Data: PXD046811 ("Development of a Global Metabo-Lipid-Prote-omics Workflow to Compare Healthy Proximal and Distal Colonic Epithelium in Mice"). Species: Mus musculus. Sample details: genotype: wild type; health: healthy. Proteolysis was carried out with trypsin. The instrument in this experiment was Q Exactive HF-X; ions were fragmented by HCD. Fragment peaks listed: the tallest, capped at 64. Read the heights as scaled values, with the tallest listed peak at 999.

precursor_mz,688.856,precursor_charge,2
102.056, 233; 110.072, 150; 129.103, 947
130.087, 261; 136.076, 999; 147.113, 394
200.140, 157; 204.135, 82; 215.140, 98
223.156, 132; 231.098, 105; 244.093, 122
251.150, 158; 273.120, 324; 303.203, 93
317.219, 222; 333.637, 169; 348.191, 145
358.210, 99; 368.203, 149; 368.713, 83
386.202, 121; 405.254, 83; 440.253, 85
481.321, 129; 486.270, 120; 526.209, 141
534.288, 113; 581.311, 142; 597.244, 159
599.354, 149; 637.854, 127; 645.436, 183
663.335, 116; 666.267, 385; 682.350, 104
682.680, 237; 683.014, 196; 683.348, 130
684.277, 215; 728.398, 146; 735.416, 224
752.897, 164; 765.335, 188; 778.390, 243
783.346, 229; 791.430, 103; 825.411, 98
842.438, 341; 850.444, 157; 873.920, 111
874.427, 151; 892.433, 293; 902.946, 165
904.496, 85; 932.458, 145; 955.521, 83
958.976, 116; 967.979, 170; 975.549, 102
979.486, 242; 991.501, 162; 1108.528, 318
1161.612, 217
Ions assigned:
- y(1), 147.11
- y(6), 778.39
- y(7), 892.43
- y(8), 991.50
- b(3), 273.12
- b(4), 386.20
- y(1)-H2O, 129.10
- y(1)-NH3, 130.09
- y(7)-H2O, 874.43
- b(6)-H2O, 581.31
- a(4), 358.21
Plausible peptides:
#1 TGNLVNPNSFWK [0.90]
Mods: none
Formula: C63H93N17O18
Monoisotopic mass: 1375.6884 Da
Share of listed intensity explained: 25%
Bond coverage: 5 of 11
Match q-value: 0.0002
From protein: UDP-GlcNAc:betaGal beta-1,3-N-acetylglucosaminyltransferase 7 (B3gnt7, Q8K0J2)
Protein's organism: Mus musculus
Order taken from the database: T1-N3, P7-W11
Looks chimeric with: HIDC[+57.0215]ASVYGNETEIGEALKESVGSGK [z=4] - y(2) 204.14, b(2) 251.15, y(4) 348.19, b(4) 526.21, y(6) 534.29, b(5) 597.24, y(7) 663.34, b(6) 684.28, b(7) 783.35, y(8) 791.43, y(10) 975.55, y(12) 1161.61